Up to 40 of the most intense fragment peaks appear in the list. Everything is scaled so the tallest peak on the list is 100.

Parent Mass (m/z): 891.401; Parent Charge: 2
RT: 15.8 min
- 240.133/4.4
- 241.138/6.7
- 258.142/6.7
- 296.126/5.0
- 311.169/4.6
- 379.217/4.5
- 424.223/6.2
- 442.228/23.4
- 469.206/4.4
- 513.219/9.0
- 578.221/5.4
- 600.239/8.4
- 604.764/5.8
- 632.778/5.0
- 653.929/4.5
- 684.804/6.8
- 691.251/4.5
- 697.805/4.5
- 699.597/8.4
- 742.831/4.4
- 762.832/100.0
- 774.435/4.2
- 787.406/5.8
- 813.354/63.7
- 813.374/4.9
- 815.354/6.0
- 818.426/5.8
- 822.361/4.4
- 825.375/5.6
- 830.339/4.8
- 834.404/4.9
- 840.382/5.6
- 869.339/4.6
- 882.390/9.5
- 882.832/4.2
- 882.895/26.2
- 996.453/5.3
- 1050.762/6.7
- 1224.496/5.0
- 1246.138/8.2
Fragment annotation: b3-H2O at 240.133; b3 at 258.142; b5-H2O at 424.223; b5 at 442.228; y6 at 600.239; y15²⁺ at 762.832; y16²⁺ at 813.354; b9-H2O at 822.361; b17²⁺ at 825.375; b9 at 840.382; precursor-H2O²⁺ at 882.390; precursor-NH3²⁺ at 882.895
Putative IDs:
- GVTPSPDADLTQSHDAGN	strong, 90%
Modifications: none
Theoretical neutral mass: 1780.7864 Da
Protein match: Golgin subfamily A member 2 (Golga2, Q921M4)
Stretches of unproven order: G1-V2, P4-S5, P6-D9, L10-Q12, S13-G17

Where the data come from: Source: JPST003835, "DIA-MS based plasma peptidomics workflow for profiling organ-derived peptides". Material from Mus musculus was analysed. Conditions of this sample: material: kidney; extract: endogenous peptide extract. Which protease was used? None; the peptides were measured undigested. MS used: timsTOF HT.